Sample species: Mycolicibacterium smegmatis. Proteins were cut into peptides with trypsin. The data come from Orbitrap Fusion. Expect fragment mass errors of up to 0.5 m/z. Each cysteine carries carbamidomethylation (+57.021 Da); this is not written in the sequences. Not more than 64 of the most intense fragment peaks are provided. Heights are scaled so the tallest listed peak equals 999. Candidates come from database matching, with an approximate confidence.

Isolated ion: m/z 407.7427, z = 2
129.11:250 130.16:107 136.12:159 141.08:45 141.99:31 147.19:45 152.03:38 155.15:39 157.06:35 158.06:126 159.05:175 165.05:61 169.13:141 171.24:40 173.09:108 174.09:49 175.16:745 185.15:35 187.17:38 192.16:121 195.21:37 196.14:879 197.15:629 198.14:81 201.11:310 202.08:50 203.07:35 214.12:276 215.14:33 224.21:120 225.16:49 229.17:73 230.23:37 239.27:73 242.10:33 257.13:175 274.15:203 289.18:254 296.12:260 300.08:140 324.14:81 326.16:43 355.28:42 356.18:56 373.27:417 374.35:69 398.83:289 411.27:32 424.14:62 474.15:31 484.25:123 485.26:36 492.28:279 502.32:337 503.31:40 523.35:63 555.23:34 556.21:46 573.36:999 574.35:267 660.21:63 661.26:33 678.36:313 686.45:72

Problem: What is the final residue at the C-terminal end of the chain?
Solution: That is arginine (R).

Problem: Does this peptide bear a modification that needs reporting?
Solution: No modifications to list.

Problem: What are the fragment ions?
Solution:
  175.16 y1+ +R
  274.15 y2+ +V
  373.27 y3+ +V
  502.32 y4+ +E
  573.36 y5+ +A
  686.45 y6+ +I
  242.10 b2+ +QI
  158.06 y1-NH3+
  257.13 y2-NH3+
  355.28 y3-H2O+
  224.21 b2-H2O+
  296.12 b3-NH3+
  424.14 b4-H2O+
  523.35 b5-H2O+
  214.12 a2+
  398.83 precursor-H2O++
  374.35 y3+ iso1
  503.31 y4+ iso1
  574.35 y5+ iso1

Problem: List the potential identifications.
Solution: QIAEVVR (high)

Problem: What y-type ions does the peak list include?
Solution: y1, y2, y3, y4, y5 and y6.

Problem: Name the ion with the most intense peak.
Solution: The peak at m/z 573.36 comes from y5+, that is, the last 5 residues (AEVVR), charge 1+.

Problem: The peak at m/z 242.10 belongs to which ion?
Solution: You are looking at b2+ at m/z 242.10, which corresponds to the first 2 residues (QI), charge 1+.